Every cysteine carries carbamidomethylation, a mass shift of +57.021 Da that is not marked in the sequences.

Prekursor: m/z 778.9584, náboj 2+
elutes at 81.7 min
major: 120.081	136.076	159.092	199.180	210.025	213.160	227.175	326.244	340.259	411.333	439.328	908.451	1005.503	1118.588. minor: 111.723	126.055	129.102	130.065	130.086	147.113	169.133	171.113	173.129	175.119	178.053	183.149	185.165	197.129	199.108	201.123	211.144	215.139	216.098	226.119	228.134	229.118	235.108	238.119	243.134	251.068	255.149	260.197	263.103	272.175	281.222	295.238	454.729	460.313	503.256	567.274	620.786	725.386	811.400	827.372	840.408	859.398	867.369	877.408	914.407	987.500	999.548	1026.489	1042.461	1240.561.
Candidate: IILVIPPPFYAGEK
Match probability: 0.99
Mods: none
Chemical formula: C78H121N15O18
Theoretical neutral mass: 1555.9014 Da
Precursor mass error: +0.5 ppm
Matched intensity: 69%
Protein match: Chitinase domain-containing protein 1 (PLOB_00045005, A0ABN8PQ91)
Residues: 227-240
Organism: Porites lobata
Order not fixed by the main ion series: P8-F9, Y10-E13
Matched peaks: immonium F at 120.081; y1-H2O at 129.102; y1-NH3 at 130.086; immonium Y at 136.076; y1 at 147.113; int(IP-CO) at 183.149; int(LV-CO) at 185.165; a2 at 199.180; int(IP) at 211.144; int(LV) at 213.160; b2 at 227.175; int(YA) at 235.108; int(ILV) at 326.244; b3 at 340.259; a4 at 411.333; b4 at 439.328; y8++ at 454.729; y9++ at 503.256; y5 at 567.274; y7 at 811.400; y8 at 908.451; y9-H2O at 987.500; y9 at 1005.503; y10 at 1118.588
Probable co-eluting peptide: LAM(+15.99)QEFMLLPTGASSFSEAMR, charge 3, m/z 778.37; its peaks: y1 at 175.119; y7 at 827.372; b7 at 867.369; y8 at 914.407; y10 at 1042.461; y12 at 1240.561

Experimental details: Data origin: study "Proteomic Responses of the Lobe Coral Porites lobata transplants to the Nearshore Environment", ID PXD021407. The specimen is from Porites lobata. Sample conditions: material: coral fragment; extract: host S9 post-mitochondrial protein fraction, tryptic digest. Peptides were produced with trypsin as the protease. The measurements used Q Exactive as the mass spectrometer and HCD for fragmentation.